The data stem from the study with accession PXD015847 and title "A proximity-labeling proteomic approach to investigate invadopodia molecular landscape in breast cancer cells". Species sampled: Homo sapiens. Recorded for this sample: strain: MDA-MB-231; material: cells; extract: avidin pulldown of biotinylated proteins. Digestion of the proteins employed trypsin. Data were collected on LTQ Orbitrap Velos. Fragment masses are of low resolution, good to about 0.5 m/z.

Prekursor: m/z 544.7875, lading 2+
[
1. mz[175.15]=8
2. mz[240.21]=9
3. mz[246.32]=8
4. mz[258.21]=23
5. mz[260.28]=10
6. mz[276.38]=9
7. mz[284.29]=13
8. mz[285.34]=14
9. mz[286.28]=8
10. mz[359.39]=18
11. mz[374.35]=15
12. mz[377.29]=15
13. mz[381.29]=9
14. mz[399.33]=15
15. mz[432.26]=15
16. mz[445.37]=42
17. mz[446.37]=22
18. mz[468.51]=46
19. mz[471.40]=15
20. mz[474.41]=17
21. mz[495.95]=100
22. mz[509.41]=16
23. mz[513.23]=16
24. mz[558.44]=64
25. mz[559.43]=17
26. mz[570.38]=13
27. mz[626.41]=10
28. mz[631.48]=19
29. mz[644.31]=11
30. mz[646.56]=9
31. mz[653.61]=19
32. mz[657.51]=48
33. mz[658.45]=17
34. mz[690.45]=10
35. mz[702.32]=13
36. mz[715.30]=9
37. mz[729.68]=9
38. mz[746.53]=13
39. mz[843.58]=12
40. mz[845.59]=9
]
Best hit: [+57.0215]-SSAEVIAQAR
Posterior probability: 0.50
Could also be: SSAE[+57.0215]VIAQAR 0.20
Positional isomers that this scan does not fully resolve.
Assigned peaks, assuming the first: [(558.44, "y5+"), (657.51, "y6+"), (445.37, "y4+"), (559.43, "y5+ isotope"), (658.45, "y6+ isotope"), (513.23, "b5-H2O+"), (374.35, "y3+"), (432.26, "b4+"), (843.58, "b8+"), (644.31, "b6+"), (626.41, "b6-H2O+"), (715.30, "b7+"), (175.15, "y1+"), (246.32, "y2+")]